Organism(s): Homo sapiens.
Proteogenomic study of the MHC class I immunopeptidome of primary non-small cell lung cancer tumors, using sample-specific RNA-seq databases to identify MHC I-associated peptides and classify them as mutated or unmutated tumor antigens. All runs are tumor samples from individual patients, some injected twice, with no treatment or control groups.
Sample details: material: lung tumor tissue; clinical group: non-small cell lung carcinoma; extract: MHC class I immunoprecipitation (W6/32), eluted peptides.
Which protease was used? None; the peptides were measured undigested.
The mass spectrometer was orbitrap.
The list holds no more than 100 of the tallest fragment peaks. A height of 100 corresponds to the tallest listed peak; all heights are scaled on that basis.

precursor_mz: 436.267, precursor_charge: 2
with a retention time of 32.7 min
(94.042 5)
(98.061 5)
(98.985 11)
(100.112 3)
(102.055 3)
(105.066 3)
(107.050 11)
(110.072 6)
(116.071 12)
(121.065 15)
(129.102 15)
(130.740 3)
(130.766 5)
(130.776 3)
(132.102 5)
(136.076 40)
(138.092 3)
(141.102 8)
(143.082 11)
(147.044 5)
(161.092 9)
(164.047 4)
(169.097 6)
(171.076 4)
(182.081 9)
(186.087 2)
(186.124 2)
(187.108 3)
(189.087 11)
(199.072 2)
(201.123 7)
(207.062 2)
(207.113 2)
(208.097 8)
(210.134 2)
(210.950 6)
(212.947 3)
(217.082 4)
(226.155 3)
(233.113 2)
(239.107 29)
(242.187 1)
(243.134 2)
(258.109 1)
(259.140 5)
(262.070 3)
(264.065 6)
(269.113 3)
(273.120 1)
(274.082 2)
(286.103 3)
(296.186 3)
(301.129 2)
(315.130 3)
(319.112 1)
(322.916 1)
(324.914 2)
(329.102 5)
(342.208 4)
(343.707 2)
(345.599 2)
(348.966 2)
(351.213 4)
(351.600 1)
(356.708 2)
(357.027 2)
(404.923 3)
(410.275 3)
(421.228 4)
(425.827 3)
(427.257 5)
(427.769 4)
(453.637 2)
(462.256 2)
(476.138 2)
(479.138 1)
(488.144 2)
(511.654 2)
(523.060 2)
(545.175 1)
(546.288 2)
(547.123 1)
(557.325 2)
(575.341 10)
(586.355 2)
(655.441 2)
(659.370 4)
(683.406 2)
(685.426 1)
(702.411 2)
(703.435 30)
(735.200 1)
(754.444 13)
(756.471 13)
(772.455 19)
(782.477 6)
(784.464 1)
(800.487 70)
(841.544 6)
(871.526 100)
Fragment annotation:
- 141.102: a2
- 169.097: b2
- 233.113: y2
- 343.707: y6-NH3(2+)
- 410.275: b4
- 427.257: parent-H2O(2+)
- 462.256: y4
- 557.325: y5-H2O
- 575.341: y5
- 683.406: internal PKLKTD
- 685.426: y6-H2O
- 703.435: y6
- 754.444: b7
- 782.477: y7-H2O
- 800.487: y7
- 871.526: parent
Top candidate: APKLKTDV
Conf.: very high
Modified residues: none; Formula: C39H70N10O12; Calculated monoisotopic mass: 870.5175 Da; Matched intensity: 39%; Bonds covered: 6 of 7; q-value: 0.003; Protein match: Neuroblast differentiation-associated protein AHNAK (AHNAK, Q09666); Residues: 1590-1597; Observed mass: 870.519 Da; Stretches of unproven order: K5-T6